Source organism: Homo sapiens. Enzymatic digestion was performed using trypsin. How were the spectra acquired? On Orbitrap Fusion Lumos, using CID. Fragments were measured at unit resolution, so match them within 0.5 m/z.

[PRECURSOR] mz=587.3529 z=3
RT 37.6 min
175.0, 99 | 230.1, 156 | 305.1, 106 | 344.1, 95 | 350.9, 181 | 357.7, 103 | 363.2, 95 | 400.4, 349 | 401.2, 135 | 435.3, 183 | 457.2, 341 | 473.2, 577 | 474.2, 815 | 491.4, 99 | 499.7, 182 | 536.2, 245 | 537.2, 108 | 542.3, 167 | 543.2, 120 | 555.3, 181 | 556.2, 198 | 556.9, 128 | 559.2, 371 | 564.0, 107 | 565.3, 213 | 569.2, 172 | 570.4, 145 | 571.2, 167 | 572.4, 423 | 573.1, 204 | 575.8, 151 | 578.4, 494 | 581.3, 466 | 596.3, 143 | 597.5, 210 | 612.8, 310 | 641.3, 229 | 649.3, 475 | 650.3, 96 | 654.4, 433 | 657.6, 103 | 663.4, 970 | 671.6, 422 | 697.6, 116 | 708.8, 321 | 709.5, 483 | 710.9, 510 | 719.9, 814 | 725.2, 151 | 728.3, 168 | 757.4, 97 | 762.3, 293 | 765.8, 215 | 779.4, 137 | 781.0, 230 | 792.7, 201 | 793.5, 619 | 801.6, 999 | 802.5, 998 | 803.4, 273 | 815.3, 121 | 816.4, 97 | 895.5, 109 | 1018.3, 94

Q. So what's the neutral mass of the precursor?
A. 1759.037 Da [(m/z − 1.00728) × 3].

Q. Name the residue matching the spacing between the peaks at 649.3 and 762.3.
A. The peaks are 113.0 apart, matching leucine or isoleucine (L/I) with residue mass 113.1.

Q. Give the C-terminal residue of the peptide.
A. Arginine, written R.

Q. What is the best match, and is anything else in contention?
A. [TMT6plex]-NIREQQILTLFR
Est. probability: 99%

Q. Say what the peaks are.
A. 175.0 y1, 536.2 y4, 649.3 y5, 762.3 y6, 708.8 y11(2+), 473.2 y11(3+), 344.1 b1, 457.2 b2, 499.7 b6(2+), 556.2 b7(2+), 612.8 b8(2+), 663.4 b9(2+), 719.9 b10(2+), 793.5 b11(2+), 305.1 y2-NH3, 596.3 b3-NH3, 725.2 b4-NH3, 435.3 y3 or y10(3+), 581.3 parent-H2O(3+), 537.2 y4 M+1, 650.3 y5 M+1

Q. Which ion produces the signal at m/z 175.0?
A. For m/z 175.0, the assignment is y1: the last residue (R), charge 1+.

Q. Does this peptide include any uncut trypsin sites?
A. 1 left uncut: after R3.